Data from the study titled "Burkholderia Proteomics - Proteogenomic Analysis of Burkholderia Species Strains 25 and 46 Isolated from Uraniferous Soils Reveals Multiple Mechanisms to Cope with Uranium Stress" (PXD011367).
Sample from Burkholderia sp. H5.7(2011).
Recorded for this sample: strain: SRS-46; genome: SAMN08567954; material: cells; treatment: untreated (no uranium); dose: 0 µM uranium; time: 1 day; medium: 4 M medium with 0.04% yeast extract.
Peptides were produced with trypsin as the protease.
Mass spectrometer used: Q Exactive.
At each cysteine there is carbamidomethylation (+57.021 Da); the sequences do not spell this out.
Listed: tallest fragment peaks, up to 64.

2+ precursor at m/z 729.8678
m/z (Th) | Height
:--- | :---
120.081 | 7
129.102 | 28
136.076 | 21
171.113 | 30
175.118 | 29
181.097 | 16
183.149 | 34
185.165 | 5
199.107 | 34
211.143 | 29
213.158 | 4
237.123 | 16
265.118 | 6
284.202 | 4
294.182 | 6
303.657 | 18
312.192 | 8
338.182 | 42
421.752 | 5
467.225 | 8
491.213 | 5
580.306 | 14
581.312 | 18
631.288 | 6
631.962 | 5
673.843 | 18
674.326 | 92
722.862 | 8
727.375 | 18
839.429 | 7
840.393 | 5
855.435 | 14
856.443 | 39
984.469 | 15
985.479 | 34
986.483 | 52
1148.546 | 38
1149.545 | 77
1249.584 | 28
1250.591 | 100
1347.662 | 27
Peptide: LPTYEQFLEYR [very strong]
Modified residues: none | Chemical formula: C69H99N15O20 | Theoretical neutral mass: 1457.7191 Da | Intensity explained: 26% | Neutral mass: 1457.721 Da | Order not shown by the fragments: L1-P2
Ions assigned:
ion	m/z
imm. F	120.081
imm. Y	136.076
y1	175.118
a2	183.149
b2	211.143
b3-H2O	294.182
b3	312.192
y2	338.182
y3	467.225
internal PTYE	491.213
y4	580.306
y5	727.375
y6	855.435
y7	984.469